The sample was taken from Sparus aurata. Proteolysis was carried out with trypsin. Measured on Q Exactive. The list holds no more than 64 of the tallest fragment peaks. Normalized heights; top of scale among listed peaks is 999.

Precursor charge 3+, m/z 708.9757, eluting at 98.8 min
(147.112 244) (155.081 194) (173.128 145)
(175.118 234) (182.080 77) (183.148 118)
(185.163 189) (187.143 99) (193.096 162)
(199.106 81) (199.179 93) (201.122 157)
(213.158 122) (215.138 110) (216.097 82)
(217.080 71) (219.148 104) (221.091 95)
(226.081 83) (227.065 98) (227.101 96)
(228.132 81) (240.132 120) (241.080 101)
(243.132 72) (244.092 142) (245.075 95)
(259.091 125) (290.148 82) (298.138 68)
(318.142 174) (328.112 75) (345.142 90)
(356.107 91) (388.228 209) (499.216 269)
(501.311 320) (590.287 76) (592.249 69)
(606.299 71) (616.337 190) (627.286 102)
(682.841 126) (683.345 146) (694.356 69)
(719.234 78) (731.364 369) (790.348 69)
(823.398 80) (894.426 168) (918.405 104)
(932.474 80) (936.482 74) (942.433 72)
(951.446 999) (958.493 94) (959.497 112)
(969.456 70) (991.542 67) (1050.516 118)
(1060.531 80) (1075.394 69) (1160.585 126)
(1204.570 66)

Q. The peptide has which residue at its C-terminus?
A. The residue is arginine (R).

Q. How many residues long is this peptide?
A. Peptide length = 19 residues.

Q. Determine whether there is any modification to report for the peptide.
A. No, there is none to report.

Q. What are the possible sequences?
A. EDEEESLNEVGYDDIGGVR, confident

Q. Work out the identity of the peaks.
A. y1 175.118; a2 217.080; b2-H2O 227.065; internal-IGG 228.132; b2 245.075; b3-H2O 356.107; y4 388.228; y5 501.311; y11++ 590.287; y6 616.337; b6 719.234; y7 731.364; y8 894.426; y9 951.446; y10 1050.516; b9 1075.394

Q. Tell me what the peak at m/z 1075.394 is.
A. m/z 1075.394 is identified as b9, representing the first 9 residues (EDEEESLNE), charge 1+.

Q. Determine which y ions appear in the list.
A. y1, y4, y5, y6, y7, y8, y9, y10 and y11.

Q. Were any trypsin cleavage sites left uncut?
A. No.